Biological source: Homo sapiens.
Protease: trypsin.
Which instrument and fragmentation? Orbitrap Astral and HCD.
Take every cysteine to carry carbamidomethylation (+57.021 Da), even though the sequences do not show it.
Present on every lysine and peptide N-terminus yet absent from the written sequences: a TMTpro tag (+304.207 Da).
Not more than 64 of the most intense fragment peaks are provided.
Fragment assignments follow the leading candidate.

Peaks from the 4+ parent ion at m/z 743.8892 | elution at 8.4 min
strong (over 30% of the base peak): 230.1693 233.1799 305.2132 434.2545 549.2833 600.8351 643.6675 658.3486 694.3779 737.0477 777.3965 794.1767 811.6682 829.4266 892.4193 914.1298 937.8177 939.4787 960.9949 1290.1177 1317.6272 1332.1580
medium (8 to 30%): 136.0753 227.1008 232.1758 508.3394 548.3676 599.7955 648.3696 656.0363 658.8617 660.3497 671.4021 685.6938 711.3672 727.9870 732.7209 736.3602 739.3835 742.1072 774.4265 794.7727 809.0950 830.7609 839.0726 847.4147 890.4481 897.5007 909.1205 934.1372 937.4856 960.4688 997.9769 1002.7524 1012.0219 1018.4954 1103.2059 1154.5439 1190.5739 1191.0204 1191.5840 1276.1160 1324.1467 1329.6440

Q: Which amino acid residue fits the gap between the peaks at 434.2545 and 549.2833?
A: Subtraction gives 115.0288, which matches the residue mass of aspartate (D) (115.0269).

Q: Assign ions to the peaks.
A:
136.08  immonium Y
305.21  tag ion
434.25  b1
508.34  y2
549.28  b2
600.84  y7^2
643.67  b11^3
658.35  y8^2
671.40  y3
694.38  y12^3
732.72  y13^3
739.38  precursor-18^4
777.40  b4
829.43  b9^2
892.42  b5
897.50  y5

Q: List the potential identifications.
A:
  EDLDDAFKDDRFPEYGK (confidence 0.99)